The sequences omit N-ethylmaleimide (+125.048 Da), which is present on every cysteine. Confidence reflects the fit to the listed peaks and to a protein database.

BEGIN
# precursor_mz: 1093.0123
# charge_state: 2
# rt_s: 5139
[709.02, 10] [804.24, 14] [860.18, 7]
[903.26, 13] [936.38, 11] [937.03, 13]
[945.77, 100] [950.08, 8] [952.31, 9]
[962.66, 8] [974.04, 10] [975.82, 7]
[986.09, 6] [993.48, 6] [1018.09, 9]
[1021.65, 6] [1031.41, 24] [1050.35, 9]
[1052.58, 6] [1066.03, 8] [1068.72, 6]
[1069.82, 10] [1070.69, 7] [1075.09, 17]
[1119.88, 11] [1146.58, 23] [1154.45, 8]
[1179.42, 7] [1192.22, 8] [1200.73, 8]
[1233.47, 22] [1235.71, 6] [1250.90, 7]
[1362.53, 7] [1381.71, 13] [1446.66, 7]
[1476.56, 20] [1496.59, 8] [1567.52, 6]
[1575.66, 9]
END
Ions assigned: 804.24: y7; 903.26: y8; 1031.41: y10; 1146.58: y11; 1233.47: y12; 1362.53: y13; 1476.56: y14; 1575.66: y15; 945.77: y18^2; 952.31: b8; 1154.45: b10; 1381.71: b13; 937.03: y18-18^2
Proposed peptide: FFPAFVNESN[Deamidated]GAVNTEEGVR
Est. probability: 0.99
Also possible: none
Mods: deamidation on N10
Calculated monoisotopic mass: 2184.0124 Da
Precursor mass error: -1.1 ppm
Cleavages seen: 9 of 19
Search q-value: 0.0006
Observed mass: 2184.010 Da

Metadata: The peptides result from digestion with trypsin. The peptide ions were fragmented by CID; the mass spectrometer was Orbitrap Fusion Lumos. Fragment m/z values are accurate only to about 0.5.